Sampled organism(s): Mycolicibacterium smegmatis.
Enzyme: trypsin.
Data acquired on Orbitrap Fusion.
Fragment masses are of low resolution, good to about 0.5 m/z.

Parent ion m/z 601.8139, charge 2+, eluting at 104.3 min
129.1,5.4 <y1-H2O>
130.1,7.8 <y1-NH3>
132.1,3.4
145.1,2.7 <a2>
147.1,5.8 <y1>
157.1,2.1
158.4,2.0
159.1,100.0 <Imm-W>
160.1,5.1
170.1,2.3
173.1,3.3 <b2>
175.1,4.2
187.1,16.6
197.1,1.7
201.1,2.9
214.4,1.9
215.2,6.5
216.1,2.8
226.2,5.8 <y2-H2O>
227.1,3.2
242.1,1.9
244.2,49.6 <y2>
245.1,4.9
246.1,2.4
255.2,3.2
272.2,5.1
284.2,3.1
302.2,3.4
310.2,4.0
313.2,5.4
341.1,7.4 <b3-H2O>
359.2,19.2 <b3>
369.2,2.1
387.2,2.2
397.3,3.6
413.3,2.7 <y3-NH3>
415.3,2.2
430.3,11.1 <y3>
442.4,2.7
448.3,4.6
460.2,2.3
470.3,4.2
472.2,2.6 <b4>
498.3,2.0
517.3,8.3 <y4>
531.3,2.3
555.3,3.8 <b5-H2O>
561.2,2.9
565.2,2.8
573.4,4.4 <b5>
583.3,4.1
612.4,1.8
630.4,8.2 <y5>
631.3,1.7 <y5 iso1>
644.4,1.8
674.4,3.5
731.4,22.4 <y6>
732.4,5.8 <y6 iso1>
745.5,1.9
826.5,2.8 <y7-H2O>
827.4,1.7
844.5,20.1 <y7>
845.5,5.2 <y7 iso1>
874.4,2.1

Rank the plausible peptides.
1. DGWLTLSWPK, probability 99%

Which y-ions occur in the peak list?
y1, y2, y3, y4, y5, y6 and y7.

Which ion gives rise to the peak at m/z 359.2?
The peak at m/z 359.2 comes from b3, that is, the first 3 residues (DGW), charge 1+.